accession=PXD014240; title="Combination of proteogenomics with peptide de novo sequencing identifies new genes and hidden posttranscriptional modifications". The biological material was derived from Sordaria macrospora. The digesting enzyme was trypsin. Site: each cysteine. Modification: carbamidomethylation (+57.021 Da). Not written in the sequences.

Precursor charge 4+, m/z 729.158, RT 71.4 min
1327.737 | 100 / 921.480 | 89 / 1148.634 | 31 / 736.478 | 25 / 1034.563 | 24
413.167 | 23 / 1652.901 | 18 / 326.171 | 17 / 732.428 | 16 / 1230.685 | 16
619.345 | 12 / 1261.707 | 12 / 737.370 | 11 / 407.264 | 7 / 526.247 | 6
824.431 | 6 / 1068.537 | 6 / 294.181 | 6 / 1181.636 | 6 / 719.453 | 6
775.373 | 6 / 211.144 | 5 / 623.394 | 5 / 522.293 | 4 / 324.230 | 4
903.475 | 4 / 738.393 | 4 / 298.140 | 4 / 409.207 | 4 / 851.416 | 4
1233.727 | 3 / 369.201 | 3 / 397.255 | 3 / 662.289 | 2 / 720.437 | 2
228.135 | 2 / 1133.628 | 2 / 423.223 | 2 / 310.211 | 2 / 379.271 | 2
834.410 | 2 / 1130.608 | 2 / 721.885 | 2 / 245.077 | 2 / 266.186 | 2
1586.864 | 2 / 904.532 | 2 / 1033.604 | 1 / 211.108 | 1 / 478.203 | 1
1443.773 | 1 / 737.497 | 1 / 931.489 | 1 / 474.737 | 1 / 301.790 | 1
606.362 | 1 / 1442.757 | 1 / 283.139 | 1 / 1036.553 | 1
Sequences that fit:
- LNGKPILPAEDLPIDPPVLPSPNEHIK	99%
Mods: none
Theoretical neutral mass: 2912.6011 Da
From protein: Nuclear protein localization protein 4 (SMACR_04337, A0A8S9A514)
Residues: 107-133
Peak identities:
1327.737 | 100 [y12+] / 921.480 | 89 [y8+] / 1148.634 | 31 [b11+] / 736.478 | 25 [b7+] / 1034.563 | 24 [y9+]
413.167 | 23 [int(PAED)] / 1652.901 | 18 [y15+] / 326.171 | 17 [int(DLP)] / 732.428 | 16 [none] / 1230.685 | 16 [y11+]
619.345 | 12 [int(PIDPPV)] / 1261.707 | 12 [b12+] / 737.370 | 11 [none] / 407.264 | 7 [int(PPVL)] / 526.247 | 6 [int(PAEDL)]
824.431 | 6 [y7+] / 1068.537 | 6 [none] / 294.181 | 6 [int(PPV)] / 1181.636 | 6 [none] / 719.453 | 6 [b7-NH3+]
775.373 | 6 [none] / 211.144 | 5 [int(PI)] / 623.394 | 5 [b6+] / 522.293 | 4 [none] / 324.230 | 4 [int(PIL)]
903.475 | 4 [y8-H2O+] / 738.393 | 4 [none] / 298.140 | 4 [int(PAE)] / 409.207 | 4 [int(DPPV)] / 851.416 | 4 [none]
1233.727 | 3 [a12+] / 369.201 | 3 [y6++] / 397.255 | 3 [y3+] / 662.289 | 2 [int(PSPNEH)] / 720.437 | 2 [none]
228.135 | 2 [b2+] / 1133.628 | 2 [y10+] / 423.223 | 2 [int(PIDP)] / 310.211 | 2 [int(PVL)] / 379.271 | 2 [none]
834.410 | 2 [none] / 1130.608 | 2 [b11-H2O+] / 721.885 | 2 [y13++] / 245.077 | 2 [int(ED)] / 266.186 | 2 [none]
1586.864 | 2 [b15+] / 904.532 | 2 [none] / 1033.604 | 1 [b10+] / 211.108 | 1 [b2-NH3+] / 478.203 | 1 [int(PNEH)]
1443.773 | 1 [y13+ isotope] / 737.497 | 1 [none] / 931.489 | 1 [none] / 474.737 | 1 [none] / 301.790 | 1 [none]
606.362 | 1 [b6-NH3+] / 1442.757 | 1 [y13+] / 283.139 | 1 [none] / 1036.553 | 1 [none]